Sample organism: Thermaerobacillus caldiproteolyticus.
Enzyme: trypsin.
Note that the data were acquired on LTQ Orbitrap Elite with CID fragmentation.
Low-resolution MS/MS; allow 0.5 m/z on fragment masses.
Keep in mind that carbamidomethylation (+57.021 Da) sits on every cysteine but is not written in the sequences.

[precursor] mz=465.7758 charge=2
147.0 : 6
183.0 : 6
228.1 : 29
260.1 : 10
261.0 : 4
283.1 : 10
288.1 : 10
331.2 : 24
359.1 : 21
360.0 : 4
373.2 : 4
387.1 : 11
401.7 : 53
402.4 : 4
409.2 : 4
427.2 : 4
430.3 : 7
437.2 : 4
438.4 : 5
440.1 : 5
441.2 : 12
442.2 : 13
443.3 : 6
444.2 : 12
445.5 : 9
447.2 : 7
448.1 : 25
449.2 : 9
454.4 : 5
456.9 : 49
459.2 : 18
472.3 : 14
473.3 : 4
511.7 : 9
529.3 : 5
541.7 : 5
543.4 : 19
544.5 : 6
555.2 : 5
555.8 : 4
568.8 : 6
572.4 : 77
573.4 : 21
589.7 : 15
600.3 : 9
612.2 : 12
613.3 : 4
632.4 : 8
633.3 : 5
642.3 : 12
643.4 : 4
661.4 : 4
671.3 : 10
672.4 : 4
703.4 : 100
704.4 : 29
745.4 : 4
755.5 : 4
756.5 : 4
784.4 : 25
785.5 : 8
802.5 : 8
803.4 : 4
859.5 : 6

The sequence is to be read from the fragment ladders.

With a charge of 2+, the precursor at m/z 465.7758 amounts to 929.537 Da as a neutral molecule.

y series (read from the C-terminus; start 19.018, water plus a proton):
y1 147.0: +128.0 = K/Q
y2 260.1: +113.1 = L/I
y3 331.2: +71.1 = A
y4 459.2: +128.0 = K/Q
y5 572.4: +113.2 = L/I
y6 703.4: +131.0 = M
y7 802.5: +99.1 = V
y8 859.5: +57.0 = G
From the last y ion to the intact peptide (MH+): 71.0 = A

Beginning at a proton (1.007), read the b ions from the N-terminus:
b(n) 228.1: +227.1 = a gap (could be A + R, or K/Q + V, or L/I + N, in either order)
b(n) 359.1: +131.0 = M
b(n) 472.3: +113.2 = L/I
b(n) 600.3: +128.0 = K/Q
b(n) 671.3: +71.0 = A
b(n) 784.4: +113.1 = L/I
From the final b ion to the full peptide (MH+, water subtracted): 128.1 = K/Q

The match is AGVMIQALK (calculated mass 929.537 Da). The mass differences alone cannot distinguish L from I or K from Q.

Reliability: 99%
Fragment matches: y1 (147.0) | b3 (228.1) | y2 (260.1) | y3 (331.2) | b4 (359.1) | b4 M+1 (360.0) | y7++ (401.7) | y8++ (430.3) | y4-H2O (441.2) | y4-NH3 (442.2) | a5 (444.2) | parent-H2O++ (456.9) | y4 (459.2) | b5 (472.3) | b5 M+1 (473.3) | y5 (572.4) | y5 M+1 (573.4) | b6 (600.3) | b7 (671.3) | b7 M+1 (672.4) | y6 (703.4) | y6 M+1 (704.4) | b8 (784.4) | b8 M+1 (785.5) | y7 (802.5) | y7 M+1 (803.4) | y8 (859.5)